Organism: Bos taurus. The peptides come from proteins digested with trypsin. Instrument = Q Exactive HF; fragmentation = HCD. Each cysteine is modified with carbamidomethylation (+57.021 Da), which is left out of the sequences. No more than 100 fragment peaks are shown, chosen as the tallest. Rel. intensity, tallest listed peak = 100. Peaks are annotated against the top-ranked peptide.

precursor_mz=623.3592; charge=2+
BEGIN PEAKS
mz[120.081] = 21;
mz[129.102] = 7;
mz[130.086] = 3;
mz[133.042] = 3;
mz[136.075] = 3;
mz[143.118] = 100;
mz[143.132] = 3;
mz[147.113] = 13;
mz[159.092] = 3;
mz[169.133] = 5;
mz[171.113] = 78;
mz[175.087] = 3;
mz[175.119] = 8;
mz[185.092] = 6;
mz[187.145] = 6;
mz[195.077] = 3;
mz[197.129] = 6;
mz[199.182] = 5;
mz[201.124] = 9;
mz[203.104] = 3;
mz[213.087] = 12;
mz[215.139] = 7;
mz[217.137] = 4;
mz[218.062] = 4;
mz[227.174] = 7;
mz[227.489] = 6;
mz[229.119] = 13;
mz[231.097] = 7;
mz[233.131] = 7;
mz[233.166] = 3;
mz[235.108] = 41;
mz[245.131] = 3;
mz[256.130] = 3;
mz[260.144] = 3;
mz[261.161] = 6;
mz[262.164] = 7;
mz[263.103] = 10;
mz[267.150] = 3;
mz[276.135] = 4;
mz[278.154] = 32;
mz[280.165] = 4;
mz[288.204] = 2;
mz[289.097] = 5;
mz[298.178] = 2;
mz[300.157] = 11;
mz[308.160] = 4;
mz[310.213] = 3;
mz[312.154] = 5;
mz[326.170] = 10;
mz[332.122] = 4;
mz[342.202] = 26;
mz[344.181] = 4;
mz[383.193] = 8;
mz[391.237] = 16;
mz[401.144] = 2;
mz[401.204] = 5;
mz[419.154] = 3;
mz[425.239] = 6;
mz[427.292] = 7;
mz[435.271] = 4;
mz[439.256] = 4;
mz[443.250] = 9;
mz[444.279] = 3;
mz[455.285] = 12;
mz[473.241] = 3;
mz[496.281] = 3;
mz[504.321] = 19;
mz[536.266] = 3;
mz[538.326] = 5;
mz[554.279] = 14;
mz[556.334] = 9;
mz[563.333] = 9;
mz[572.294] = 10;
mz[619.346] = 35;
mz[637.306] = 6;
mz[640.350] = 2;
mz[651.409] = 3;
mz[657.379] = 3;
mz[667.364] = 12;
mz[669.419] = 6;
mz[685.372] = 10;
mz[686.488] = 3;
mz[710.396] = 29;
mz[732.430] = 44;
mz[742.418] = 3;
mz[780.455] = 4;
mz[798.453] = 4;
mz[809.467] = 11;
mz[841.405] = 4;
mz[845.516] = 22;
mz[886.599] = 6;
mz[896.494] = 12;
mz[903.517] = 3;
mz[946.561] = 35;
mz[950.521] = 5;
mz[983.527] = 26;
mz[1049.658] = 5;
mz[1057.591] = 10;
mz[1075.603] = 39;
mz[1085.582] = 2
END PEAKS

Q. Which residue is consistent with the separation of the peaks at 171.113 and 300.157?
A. They sit 129.044 apart, and that matches glutamate (E) (residue mass 129.043).

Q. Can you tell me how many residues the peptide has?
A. 11 residues long.

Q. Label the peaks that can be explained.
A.
143.118	a2
171.113	b2
732.430	y6
1075.603	y9
619.346	y5
946.561	y8
278.154	y2
342.202	int. LLD
845.516	y7
504.321	y4
391.237	y3
147.113	y1
229.119	int. VE
455.285	int. LLDL
213.087	int. ET-H2O
300.157	b3
1057.591	y9-H2O
326.170	int. ETL-H2O
201.124	int. VE-CO
443.250	int. VETL
383.193	b4-H2O
231.097	int. ET
215.139	int. TL
129.102	y1-H2O
227.174	int. LL
187.145	int. TL-CO
197.129	int. TL-H2O
401.204	b4
199.182	int. LL-CO
344.181	int. ETL
217.137	int. IM-CO
260.144	y2-H2O
130.086	y1-NH3
203.104	int. ET-CO
245.131	int. IM
473.241	int. DLIM
496.281	b5-H2O

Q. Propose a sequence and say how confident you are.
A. AVETLLDLIMK [99%]

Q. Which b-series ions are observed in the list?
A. b2, b3 and b4.

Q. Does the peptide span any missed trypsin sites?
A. Missed cleavages: none.